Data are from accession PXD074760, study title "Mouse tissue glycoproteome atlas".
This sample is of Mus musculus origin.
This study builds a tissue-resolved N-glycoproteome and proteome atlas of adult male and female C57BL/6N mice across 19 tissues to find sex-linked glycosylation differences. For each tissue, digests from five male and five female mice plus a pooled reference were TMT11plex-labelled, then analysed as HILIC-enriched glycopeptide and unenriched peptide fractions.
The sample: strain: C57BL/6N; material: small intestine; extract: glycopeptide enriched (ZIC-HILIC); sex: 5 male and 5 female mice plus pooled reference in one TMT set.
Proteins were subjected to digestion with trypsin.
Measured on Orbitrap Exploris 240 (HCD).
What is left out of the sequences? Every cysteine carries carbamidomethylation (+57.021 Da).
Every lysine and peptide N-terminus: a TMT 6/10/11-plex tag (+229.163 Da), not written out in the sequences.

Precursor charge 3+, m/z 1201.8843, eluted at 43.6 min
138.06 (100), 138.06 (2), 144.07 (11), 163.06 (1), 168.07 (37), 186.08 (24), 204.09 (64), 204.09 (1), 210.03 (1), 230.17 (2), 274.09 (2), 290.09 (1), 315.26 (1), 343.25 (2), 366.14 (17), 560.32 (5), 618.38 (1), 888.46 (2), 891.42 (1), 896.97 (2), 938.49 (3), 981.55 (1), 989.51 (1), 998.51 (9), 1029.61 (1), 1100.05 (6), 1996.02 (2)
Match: IFQANVSEDAAVGSR plus an N-glycan near 1810 Da; its composition is open, taking the precursor as the M+1 isotope peak (probable)
Assignments: HexNAc fragment oxonium at 138.06, HexNAc fragment oxonium at 144.07, HexNAc-2H2O oxonium at 168.07, HexNAc-H2O oxonium at 186.08, HexNAc oxonium at 204.09, cleaved tag at 230.17, a1 at 315.26, b1 at 343.25, HexHexNAc oxonium at 366.14, y6 at 560.32, b3 at 618.38, y9 at 891.42, Y0++ at 896.97, Y1++ at 998.51, Y2++ at 1100.05, Y1 at 1996.02